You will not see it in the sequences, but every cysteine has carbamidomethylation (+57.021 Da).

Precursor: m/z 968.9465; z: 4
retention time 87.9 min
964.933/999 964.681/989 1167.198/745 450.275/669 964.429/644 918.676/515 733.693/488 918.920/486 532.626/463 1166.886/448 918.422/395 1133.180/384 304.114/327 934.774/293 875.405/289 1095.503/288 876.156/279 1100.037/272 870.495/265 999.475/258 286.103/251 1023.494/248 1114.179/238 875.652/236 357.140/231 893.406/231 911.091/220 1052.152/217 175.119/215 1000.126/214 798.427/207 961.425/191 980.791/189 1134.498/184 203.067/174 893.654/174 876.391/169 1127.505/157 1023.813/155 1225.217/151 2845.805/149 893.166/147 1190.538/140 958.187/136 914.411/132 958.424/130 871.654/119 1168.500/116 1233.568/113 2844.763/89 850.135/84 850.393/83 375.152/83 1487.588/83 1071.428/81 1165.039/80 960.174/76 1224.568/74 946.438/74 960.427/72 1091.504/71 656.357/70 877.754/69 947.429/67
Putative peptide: SDTATGGESAGHATSSQEPSGCSDQRPAEDLNIRVER (confidence 0.90)
Formula: C152H246N52O65S; Monoisotopic mass: 3871.7263 Da; Intensity explained: 64%; Backbone bonds with an ion: 15 of 36; Protein match: UBX domain-containing protein 4 (UBXN4, Q92575); Protein positions: 165-201; Species: Homo sapiens; Measured neutral mass: 3871.757 Da; Residues whose order the peaks leave open: S1-D2, G7-E8, S9-A10, G11-H12, T14-E18, P19-D24, Q25-R26, P27-D30, L31-V35
Fragment ions: y1 (175.12), y7++ (450.28), y11++ (656.36), y13++ (798.43), y13+++ (532.63), y19++ (1100.04), y19+++ (733.69), y24+++ (911.09), y25+++ (934.77), y27+++ (999.48), y29+++ (1052.15), y31+++ (1114.18), y32+++ (1133.18), y33+++ (1166.89), y34++++ (893.17), y35++++ (918.42), b2 (203.07), b3 (304.11), b4 (375.15), b12 (1071.43), b30++ (1487.59), b35+++ (1190.54), b36+++ (1233.57), y19-NH3++ (1091.50), b3-H2O (286.10), b4-H2O (357.14), prec-H2O++++ (964.43), prec-NH3++++ (964.68), y35++++ 13C (918.68), y35++++ 13C2 (918.92), prec-NH3++++ 13C (964.93)

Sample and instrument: The sample is from Homo sapiens. Conditions of this sample: material: cell line; strain: IGROV1CP. Enzymatic digestion was performed using trypsin. Fragmented by HCD.